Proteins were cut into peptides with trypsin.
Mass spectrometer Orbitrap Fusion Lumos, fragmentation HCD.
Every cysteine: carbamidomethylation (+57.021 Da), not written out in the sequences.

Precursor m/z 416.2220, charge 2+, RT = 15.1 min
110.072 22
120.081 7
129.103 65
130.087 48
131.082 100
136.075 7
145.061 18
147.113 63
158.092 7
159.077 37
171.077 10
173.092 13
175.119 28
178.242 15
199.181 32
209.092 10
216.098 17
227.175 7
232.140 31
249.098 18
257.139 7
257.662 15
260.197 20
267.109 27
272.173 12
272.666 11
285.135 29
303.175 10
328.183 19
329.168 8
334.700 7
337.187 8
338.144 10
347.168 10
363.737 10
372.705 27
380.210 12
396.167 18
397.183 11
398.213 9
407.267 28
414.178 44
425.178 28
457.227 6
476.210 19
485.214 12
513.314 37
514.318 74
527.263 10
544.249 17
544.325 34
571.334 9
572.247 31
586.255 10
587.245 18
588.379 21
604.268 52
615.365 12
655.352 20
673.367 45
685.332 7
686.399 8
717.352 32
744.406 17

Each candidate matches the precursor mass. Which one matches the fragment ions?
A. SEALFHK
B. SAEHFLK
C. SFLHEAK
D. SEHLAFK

B, peptide SAEHFLK.

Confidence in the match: 99%
Ion assignments: 147.113 is y1; 260.197 is y2; 407.267 is y3; 544.325 is y4; 272.666 is y4++; 673.367 is y5; 337.187 is y5++; 744.406 is y6; 372.705 is y6++; 159.077 is b2; 425.178 is b4; 572.247 is b5; 685.332 is b6; 129.103 is y1-H2O; 130.087 is y1-NH3; 655.352 is y5-H2O; 328.183 is y5-H2O++; 131.082 is a2; 397.183 is a4; 544.249 is a5; 249.098 is int(EH-H2O); 257.139 is int(HF-CO); 267.109 is int(EH); 285.135 is int(HF); 338.144 is int(AEH); 396.167 is int(EHF-H2O); 414.178 is int(EHF); 485.214 is int(AEHF); 527.263 is int(EHFL); 110.072 is imm H; 120.081 is imm F